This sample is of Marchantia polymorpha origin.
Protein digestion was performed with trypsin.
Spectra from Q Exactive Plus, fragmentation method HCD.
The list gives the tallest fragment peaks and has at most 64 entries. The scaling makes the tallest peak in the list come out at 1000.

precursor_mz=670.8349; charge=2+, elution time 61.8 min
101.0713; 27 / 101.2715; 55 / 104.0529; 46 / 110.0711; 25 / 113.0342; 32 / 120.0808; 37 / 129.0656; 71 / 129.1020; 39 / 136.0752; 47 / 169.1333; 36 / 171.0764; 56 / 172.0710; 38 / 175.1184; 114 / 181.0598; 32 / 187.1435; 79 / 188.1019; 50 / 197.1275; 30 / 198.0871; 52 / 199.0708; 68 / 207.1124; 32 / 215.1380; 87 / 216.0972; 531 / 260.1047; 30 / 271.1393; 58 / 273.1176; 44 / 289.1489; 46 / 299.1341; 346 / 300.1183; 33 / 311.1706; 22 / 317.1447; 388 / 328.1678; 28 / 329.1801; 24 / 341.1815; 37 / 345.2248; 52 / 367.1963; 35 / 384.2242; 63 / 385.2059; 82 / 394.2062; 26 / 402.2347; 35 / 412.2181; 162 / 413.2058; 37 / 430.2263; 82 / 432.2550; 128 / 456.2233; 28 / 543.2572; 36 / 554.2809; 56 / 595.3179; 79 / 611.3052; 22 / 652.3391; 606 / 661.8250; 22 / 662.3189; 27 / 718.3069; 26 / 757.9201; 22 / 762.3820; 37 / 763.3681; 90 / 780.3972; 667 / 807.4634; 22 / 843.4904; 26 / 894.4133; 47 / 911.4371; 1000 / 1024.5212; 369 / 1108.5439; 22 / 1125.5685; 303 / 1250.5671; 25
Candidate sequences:
1. TNTLMQGYSGIR (confidence 0.99)
Modified residues: none
Formula: C56H93N17O19S
Theoretical neutral mass: 1339.6554 Da
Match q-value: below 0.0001
Ions assigned: imm(Q) (101.0713), imm(M) (104.0529), imm(Y) (136.0752), y1+ (175.1184), int(TL-CO) (187.1435), a2+ (188.1019), int(TL-H2O) (197.1275), b2-H2O+ (198.0871), b2-NH3+ (199.0708), int(TL) (215.1380), b2+ (216.0972), int(MQ) (260.1047), a3+ (289.1489), b3-H2O+ (299.1341), b3-NH3+ (300.1183), int(NTL-H2O) (311.1706), b3+ (317.1447), int(NTL) (329.1801), y3+ (345.2248), a4+ (402.2347), b4-H2O+ (412.2181), b4-NH3+ (413.2058), b4+ (430.2263), y4+ (432.2550), y8++ (456.2233), b5-H2O+ (543.2572), y10-H2O++ (554.2809), y5+ (595.3179), y11-H2O++ (611.3052), y6+ (652.3391), parent-H2O++ (661.8250), parent-NH3++ (662.3189), y7-H2O+ (762.3820), y7-NH3+ (763.3681), y7+ (780.3972), y8-NH3+ (894.4133), y8+ (911.4371), y9+ (1024.5212), y10-NH3+ (1108.5439), y10+ (1125.5685)